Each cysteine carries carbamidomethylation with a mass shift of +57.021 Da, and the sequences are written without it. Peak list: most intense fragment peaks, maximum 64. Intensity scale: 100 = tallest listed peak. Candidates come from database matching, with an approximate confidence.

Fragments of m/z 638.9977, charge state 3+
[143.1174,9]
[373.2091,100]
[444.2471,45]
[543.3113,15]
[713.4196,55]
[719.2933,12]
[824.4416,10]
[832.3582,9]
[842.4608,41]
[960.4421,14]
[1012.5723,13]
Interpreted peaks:
373.2091  y3+
713.4196  y7+
444.2471  y4+
842.4608  y8+
543.3113  y5+
960.4421  b9+
1012.5723  y10+
719.2933  b6+
824.4416  y8-H2O+
Best candidate: MSEEELLAGIEGLVAPEK - 0.90
PTMs: none | Intensity explained: 95% | Cleavages seen: 8 of 17 | Protein: DNA-directed RNA polymerase subunit omega (rpoZ, Q57E91) | Protein positions: 112-129 | Species: Brucella abortus | Neutral mass: 1913.971 Da | Residues the ladder does not order: M1-L6, L7-A8, G12-L13, P16-K18

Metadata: In terms of species, the sample is from Brucella abortus. Recorded for this sample: strain: 104-M; material: cells. Proteolytic enzyme: trypsin. MS used: Q Exactive.